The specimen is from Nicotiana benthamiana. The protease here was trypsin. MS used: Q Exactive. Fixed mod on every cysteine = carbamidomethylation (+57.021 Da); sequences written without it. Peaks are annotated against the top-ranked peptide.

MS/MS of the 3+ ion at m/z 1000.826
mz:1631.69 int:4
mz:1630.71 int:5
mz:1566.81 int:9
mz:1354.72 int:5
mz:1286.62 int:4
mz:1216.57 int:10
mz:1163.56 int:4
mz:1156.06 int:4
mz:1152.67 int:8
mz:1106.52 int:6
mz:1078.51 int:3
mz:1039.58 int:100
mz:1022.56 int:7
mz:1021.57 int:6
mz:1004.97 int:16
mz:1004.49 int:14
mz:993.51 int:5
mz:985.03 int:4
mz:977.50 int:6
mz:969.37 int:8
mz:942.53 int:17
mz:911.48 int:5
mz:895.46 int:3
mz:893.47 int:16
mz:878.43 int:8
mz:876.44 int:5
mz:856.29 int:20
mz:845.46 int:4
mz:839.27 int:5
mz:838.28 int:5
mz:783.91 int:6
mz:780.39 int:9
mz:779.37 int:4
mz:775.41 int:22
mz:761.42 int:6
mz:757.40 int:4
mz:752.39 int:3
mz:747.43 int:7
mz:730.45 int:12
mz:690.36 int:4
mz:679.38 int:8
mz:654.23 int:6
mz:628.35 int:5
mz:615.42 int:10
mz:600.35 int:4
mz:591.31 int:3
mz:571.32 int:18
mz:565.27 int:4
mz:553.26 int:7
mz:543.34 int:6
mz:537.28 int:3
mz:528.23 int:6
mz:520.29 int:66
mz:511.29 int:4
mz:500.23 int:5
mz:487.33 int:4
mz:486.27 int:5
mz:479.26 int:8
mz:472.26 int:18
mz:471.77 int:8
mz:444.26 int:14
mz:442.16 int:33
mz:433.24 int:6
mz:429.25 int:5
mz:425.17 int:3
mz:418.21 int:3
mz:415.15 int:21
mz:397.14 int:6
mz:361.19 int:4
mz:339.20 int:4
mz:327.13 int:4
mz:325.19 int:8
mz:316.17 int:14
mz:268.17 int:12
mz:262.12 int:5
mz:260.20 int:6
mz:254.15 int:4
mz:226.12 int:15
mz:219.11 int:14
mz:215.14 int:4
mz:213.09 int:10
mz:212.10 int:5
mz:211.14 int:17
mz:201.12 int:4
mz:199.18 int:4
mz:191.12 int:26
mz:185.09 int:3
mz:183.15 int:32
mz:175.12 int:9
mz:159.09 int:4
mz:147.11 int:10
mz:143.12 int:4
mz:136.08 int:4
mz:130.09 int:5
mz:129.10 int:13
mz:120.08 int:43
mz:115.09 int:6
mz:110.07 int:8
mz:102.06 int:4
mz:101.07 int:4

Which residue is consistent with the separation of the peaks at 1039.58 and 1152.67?
Taking the difference yields 113.09, in agreement with leucine or isoleucine (L/I), residue mass 113.08.

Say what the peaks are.
147.11 y1, 260.20 y2, 487.33 y4, 615.42 y5, 730.45 y6, 845.46 y7, 942.53 y8, 471.77 y8++, 1039.58 y9, 520.29 y9++, 1152.67 y10, 1354.72 y12, 1566.81 y14, 783.91 y14++, 1004.49 y18++, 1106.52 y20++, 1156.06 y21++, 1286.62 y24++, 219.11 b2, 316.17 b3, 429.25 b4, 486.27 b5, 690.36 b7, 993.51 b10, 129.10 y1-H2O, 130.09 y1-NH3, 1021.57 y9-H2O, 1022.56 y9-NH3, 511.29 y9-H2O++, 191.12 a2, 183.15 PL-CO internal, 185.09 PD-CO internal, 211.14 PL internal, 213.09 PD internal, 262.12 GGF internal, 268.17 PLG internal, 325.19 PLGG internal, 327.13 PDN internal, 361.19 GGFV internal, 415.15 DPDS internal, 425.17 PPDD internal, 442.16 PDND internal, 472.26 PLGGF internal, 528.23 PDSDI internal, 553.26 PPDDK internal, 571.32 PLGGFV internal, 120.08 immonium F

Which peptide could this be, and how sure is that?
AFPLGGFVGFPDNDPDSDIPPDDKNLLK (very strong)